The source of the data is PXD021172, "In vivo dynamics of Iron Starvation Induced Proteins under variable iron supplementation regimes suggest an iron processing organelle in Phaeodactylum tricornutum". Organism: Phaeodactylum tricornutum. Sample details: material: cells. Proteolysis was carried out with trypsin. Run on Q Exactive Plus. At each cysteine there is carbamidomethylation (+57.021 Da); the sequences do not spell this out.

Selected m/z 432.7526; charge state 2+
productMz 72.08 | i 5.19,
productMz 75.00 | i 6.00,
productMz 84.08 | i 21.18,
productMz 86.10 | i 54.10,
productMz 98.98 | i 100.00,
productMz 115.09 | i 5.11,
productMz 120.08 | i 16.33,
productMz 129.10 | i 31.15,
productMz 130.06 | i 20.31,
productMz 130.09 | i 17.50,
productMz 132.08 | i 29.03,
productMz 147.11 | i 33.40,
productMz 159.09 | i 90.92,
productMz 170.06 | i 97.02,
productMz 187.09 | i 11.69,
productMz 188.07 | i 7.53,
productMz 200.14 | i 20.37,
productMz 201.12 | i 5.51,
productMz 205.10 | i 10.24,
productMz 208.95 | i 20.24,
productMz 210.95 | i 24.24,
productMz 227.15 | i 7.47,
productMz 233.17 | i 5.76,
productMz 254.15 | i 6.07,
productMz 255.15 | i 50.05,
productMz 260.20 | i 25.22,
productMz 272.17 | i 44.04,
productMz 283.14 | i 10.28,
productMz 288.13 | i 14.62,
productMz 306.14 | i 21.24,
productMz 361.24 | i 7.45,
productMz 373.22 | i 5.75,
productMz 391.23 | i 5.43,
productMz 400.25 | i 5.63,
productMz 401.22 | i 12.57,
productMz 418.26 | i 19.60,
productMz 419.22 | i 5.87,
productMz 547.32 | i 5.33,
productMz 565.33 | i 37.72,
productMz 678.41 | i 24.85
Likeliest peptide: WLFGTLK
Match probability: 99%
Formula: C44H65N9O9; Theoretical neutral mass: 863.4905 Da; Error: +0.1 ppm; Cleavages seen: 6 of 6; From protein: Uncharacterized protein (PTTT1_LOCUS24879, A0A8J9S728); Residues: 52-58; Organism: Phaeodactylum tricornutum; Observed mass: 863.491 Da; Residues the ladder does not order: none
Ion assignments: 84.08: imm. K-NH3, 86.10: imm. L/I, 120.08: imm. F, 129.10: y1-H2O, 130.09: y1-NH3, 147.11: y1, 159.09: imm. W, 201.12: y4-NH3++, 205.10: int FG, 260.20: y2, 272.17: a2, 288.13: int FGT-H2O, 306.14: int FGT, 361.24: y3, 400.25: y4-H2O, 418.26: y4, 547.32: y5-H2O, 565.33: y5, 678.41: y6